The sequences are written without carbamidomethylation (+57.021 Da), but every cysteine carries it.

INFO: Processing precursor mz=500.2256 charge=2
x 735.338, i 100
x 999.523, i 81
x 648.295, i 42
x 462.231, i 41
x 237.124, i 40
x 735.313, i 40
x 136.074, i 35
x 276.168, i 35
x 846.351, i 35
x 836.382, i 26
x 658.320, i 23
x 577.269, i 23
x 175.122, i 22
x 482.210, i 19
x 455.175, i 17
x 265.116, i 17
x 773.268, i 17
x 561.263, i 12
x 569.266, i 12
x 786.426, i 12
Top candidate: YTSADGETR
Confidence: very high, 99%
Mods: none; Explained intensity: 59%; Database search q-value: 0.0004; Taxon: Mus musculus; Measured neutral mass: 998.437 Da
Fragment assignments: y_1 at 175.12 | y_2 at 276.17 | y_4 at 462.23 | y_5 at 577.27 | y_6 at 648.30 | y_7 at 735.34 | y_8 at 836.38 | b_2 at 265.12 | a_2 at 237.12 | Imm-Y at 136.07

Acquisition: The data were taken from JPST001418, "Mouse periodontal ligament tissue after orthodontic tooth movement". The origin of the sample is Mus musculus. Enzymatic digestion was performed using trypsin. Note that the instrument was TripleTOF 5600.